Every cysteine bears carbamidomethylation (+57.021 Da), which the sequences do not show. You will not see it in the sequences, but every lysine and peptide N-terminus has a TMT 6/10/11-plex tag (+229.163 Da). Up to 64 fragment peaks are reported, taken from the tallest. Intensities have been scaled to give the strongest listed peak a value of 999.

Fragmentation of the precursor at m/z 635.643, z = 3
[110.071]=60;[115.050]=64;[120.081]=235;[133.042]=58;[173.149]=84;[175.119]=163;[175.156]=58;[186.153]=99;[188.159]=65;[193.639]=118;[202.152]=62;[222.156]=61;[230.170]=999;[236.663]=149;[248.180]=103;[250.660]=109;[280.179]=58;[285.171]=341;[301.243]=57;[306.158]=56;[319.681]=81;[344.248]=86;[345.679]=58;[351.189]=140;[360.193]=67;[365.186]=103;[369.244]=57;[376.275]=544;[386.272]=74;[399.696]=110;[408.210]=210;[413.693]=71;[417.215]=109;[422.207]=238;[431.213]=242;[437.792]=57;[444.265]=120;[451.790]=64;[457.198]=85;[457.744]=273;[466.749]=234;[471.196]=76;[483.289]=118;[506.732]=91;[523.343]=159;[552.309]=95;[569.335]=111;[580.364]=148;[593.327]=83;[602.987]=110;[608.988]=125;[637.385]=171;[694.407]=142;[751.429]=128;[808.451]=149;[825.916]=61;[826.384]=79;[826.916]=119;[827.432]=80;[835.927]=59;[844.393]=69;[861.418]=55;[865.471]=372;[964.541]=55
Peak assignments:
376.28	y1 +K
523.34	y2 +F
580.36	y3 +G
637.39	y4 +G
694.41	y5 +G
751.43	y6 +G
808.45	y7 +G
865.47	y8 +G
964.54	y9 +V
386.27	b1 +R
193.64	b1^2
250.66	b2^2 +N
471.20	b5^2 +S[Phospho]CN
483.29	b2-NH3
569.34	b3-H3PO4
285.17	b3-H3PO4^2
365.19	b4-H3PO4^2
422.21	b5-H3PO4^2
602.99	precursor-H3PO4^3
115.05	internal GG
120.08	imm. F
133.04	imm. C(cam)
230.17	whole tag
Sequences that fit:
* RNS[Phospho]CNVGGGGGGFK: very strong
Chemical formula: C70[13C]8H128N23[15N]2O26PS | Calculated monoisotopic mass: 1903.9130 Da | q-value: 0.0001 | Protein match: 7SK snRNA methylphosphate capping enzyme (MEPCE, Q7L2J0) | Residues: 150-163 | Precursor neutral mass: 1903.907 Da

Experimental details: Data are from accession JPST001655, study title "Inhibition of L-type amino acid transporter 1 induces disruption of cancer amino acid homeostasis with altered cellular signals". Sample: Homo sapiens. The sample: material: biliary tract cancer cells; strain: KKU-100; time: 15 min; extract: Fe(III)-IMAC phosphopeptide enrichment. The digestion used trypsin. Analysis was carried out on Q Exactive.